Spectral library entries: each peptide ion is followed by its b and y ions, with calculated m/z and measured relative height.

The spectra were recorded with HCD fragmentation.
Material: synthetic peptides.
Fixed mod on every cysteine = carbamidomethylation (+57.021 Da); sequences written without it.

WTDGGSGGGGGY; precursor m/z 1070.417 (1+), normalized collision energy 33
182.081 <460> y1
239.103 <549> y2
288.134 <360> b2
296.124 <370> y3
353.146 <440> y4
403.161 <260> b3
410.167 <679> y5
460.183 <90> b4
467.188 <999> y6
517.204 <240> b5
554.221 <889> y7
604.236 <310> b6
611.242 <559> y8
661.258 <190> b7
668.263 <879> y9
718.279 <280> b8
775.301 <240> b9
783.290 <400> y10
832.322 <120> b10
884.338 <290> y11
889.344 <240> b11

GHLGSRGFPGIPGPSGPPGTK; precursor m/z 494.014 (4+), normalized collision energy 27
147.113 <100> y1
195.088 <150> b2
250.147 <20> y5(2+)
305.182 <10> y3
308.172 <80> b3
370.701 <450> y8(2+)
402.235 <50> y4
406.712 <50> b8(2+)
447.738 <849> y10(2+)
455.238 <30> b9(2+)
483.749 <999> b10(2+)
492.257 <210> b16(3+)
499.287 <130> y5
540.291 <939> b11(2+)
556.309 <240> y6
588.817 <30> b12(2+)
608.326 <20> b6
617.328 <330> b13(2+)
643.341 <230> y7
654.851 <10> y14(2+)
665.854 <20> b14(2+)
683.362 <40> y15(2+)
740.394 <220> y8
797.415 <230> y9
812.416 <60> b8
889.981 <10> y19(2+)
894.468 <80> y10
966.490 <250> b10
1079.574 <50> b11

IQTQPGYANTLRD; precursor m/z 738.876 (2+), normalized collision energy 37
242.150 <500> b2
290.146 <60> y2
343.198 <120> b3
403.230 <40> y3
503.751 <70> y9(2+)
504.278 <50> y4
618.321 <70> y5
689.358 <130> y6
852.421 <50> y7
909.442 <120> y8
1006.495 <999> y9
1134.554 <60> y10
1235.601 <260> y11

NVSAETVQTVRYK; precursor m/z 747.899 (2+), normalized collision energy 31
147.113 <120> y1
214.119 <979> b2
301.151 <210> b3
310.176 <110> y2
372.188 <30> b4
466.277 <220> y3
497.788 <60> y8(2+)
501.230 <90> b5
562.309 <60> y9(2+)
565.346 <120> y4
597.828 <100> y10(2+)
602.278 <100> b6
641.344 <599> y11(2+)
666.393 <310> y5
690.878 <100> y12(2+)
701.346 <40> b7
794.452 <579> y6
893.520 <270> y7
994.568 <490> y8
1123.611 <360> y9
1185.622 <50> b11
1194.648 <330> y10
1281.680 <999> y11

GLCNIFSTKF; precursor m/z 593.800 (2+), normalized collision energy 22
166.086 <460> y1
171.113 <240> b2
294.181 <270> y2
331.143 <280> b3
395.229 <140> y3
445.186 <90> b4
482.261 <519> y4
508.747 <999> y8(2+)
511.260 <180> b9(2+)
558.270 <440> b5
565.289 <50> y9(2+)
629.329 <809> y5
705.339 <310> b6
742.413 <170> y6
792.371 <80> b7
856.456 <509> y7
893.419 <170> b8
1016.487 <749> y8
1021.514 <150> b9

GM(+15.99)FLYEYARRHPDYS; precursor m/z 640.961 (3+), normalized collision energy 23
205.064 <380> b2
269.113 <20> y2
352.133 <170> b3
465.217 <40> b4
481.193 <20> y4
582.781 <30> y9(2+)
647.302 <80> y10(2+)
720.846 <30> b11(2+)
728.834 <370> y11(2+)
785.376 <320> y12(2+)
826.886 <20> b13(2+)
858.910 <999> y13(2+)

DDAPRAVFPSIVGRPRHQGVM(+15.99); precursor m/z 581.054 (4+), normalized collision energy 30
166.053 <80> y1
231.061 <140> b2
302.098 <30> b3
313.648 <50> b6(2+)
363.182 <60> b7(2+)
436.717 <30> b8(2+)
483.930 <480> y13(3+)
485.243 <10> b9(2+)
527.272 <60> y9(2+)
532.952 <50> y14(3+)
576.806 <180> y10(2+)
626.289 <90> b6
633.348 <170> y11(2+)
674.039 <170> y18(3+)
676.864 <390> y12(2+)
686.364 <30> b19(3+)
697.718 <150> y19(3+)
719.387 <90> b20(3+)
725.391 <999> y13(2+)
736.060 <30> y20(3+)
789.923 <10> b15(2+)
798.925 <50> y14(2+)
872.426 <230> b8
1056.511 <10> b10

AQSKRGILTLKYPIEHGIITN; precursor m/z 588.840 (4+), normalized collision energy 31
133.061 <480> y1
200.103 <50> b2
234.108 <260> y2
287.135 <10> b3
347.193 <20> y3
427.764 <20> b8(2+)
453.942 <40> b12(3+)
478.288 <20> b9(2+)
534.830 <50> b10(2+)
598.877 <160> b11(2+)
612.688 <90> b16(3+)
631.695 <999> b17(3+)
669.390 <529> b18(3+)
680.409 <160> b12(2+)
699.393 <20> y12(2+)
707.084 <170> b19(3+)
740.767 <50> b20(3+)
741.437 <50> b7
785.477 <10> b14(2+)
849.999 <30> b15(2+)
854.521 <10> b8
918.528 <20> b16(2+)
947.039 <30> b17(2+)
993.536 <10> y9
1003.581 <20> b18(2+)
1068.652 <20> b10

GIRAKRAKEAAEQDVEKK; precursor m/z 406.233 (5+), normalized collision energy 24
138.108 <70> y2(2+)
147.113 <40> y1
252.163 <350> y4(2+)
275.208 <100> y2
294.531 <30> b8(3+)
309.676 <30> y5(2+)
316.166 <20> y8(3+)
337.545 <120> b9(3+)
339.845 <10> y9(3+)
361.224 <160> b10(3+)
373.706 <40> y6(2+)
384.904 <160> b11(3+)
404.250 <300> y3
427.918 <230> b12(3+)
438.227 <60> y7(2+)
441.293 <130> b8(2+)
470.604 <180> b13(3+)
473.746 <120> y8(2+)
505.815 <60> b9(2+)
508.946 <999> b14(3+)
541.333 <40> b10(2+)
541.969 <30> b15(3+)
576.852 <40> b11(2+)
584.983 <40> b16(3+)
618.346 <50> y5
641.373 <80> b12(2+)
705.402 <20> b13(2+)
762.916 <30> b14(2+)

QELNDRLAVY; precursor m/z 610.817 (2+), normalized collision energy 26
182.081 <999> y1
258.108 <370> b2
281.150 <684> y2
352.187 <41> y3
371.193 <110> b3
378.685 <27> b6(2+)
435.227 <68> b7(2+)
465.271 <27> y4
470.746 <684> b8(2+)
482.267 <27> y8(2+)
520.280 <671> b9(2+)
621.372 <123> y5
736.399 <137> y6
756.363 <41> b6
850.442 <438> y7
869.448 <82> b7
940.485 <616> b8
963.526 <821> y8
1039.553 <315> b9
1092.568 <110> y9

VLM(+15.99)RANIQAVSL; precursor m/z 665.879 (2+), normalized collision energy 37
132.102 <420> y1
213.160 <160> b2
219.134 <999> y2
351.192 <210> b6(2+)
407.734 <270> b7(2+)
471.763 <220> b8(2+)
507.282 <200> b9(2+)
516.296 <60> b4
701.376 <559> b6
814.460 <619> b7
815.462 <140> y8
942.519 <340> b8
1013.556 <709> b9
1112.625 <150> b10